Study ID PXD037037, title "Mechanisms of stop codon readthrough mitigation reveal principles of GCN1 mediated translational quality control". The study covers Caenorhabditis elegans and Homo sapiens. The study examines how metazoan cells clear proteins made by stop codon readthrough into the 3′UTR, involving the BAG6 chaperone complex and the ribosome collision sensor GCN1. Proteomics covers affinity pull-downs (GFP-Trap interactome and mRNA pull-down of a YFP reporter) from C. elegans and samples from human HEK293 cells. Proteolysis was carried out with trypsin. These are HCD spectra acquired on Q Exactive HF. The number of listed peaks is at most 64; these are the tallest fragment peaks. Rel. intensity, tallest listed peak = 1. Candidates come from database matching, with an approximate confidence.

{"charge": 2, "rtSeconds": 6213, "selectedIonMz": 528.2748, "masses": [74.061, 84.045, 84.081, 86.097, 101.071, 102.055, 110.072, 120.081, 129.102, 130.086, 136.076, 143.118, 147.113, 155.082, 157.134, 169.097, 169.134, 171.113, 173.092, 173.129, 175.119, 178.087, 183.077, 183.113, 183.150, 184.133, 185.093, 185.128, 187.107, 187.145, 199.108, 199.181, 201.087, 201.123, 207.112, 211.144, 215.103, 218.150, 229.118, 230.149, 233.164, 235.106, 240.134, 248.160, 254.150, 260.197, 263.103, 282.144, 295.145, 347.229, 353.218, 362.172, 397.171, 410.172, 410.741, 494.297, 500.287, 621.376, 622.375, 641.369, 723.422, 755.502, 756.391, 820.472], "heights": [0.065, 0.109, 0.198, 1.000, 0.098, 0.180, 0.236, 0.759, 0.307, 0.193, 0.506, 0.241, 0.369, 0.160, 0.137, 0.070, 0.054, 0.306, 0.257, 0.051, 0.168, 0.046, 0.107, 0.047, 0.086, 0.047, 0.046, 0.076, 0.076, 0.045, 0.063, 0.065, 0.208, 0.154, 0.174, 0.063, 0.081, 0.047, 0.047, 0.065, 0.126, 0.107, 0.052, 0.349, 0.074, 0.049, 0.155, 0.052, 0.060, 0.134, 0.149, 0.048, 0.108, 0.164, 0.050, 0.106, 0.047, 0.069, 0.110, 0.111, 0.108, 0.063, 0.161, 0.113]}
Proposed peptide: EAVDFFVTK
P(correct): 99%
Monoisotopic mass: 1054.5335 Da | Precursor error: +1.5 ppm | Bond coverage: 7 of 8 | Taxon: Caenorhabditis elegans | Measured neutral mass: 1054.535 Da
Peak identities: 147.11 [y(1)] | 248.16 [y(2)] | 347.23 [y(3)] | 494.30 [y(4)] | 641.37 [y(5)] | 756.39 [y(6)] | 201.09 [b(2)] | 129.10 [y(1)-H2O] | 130.09 [y(1)-NH3] | 230.15 [y(2)-H2O] | 183.08 [b(2)-H2O] | 282.14 [b(3)-H2O] | 397.17 [b(4)-H2O] | 102.06 [a(1)] | 173.09 [a(2)] | 362.17 [internal VDF] | 410.17 [internal DFF] | 74.06 [immonium T] | 84.05 [immonium E-H2O] | 84.08 [immonium K-NH3] | 120.08 [immonium F]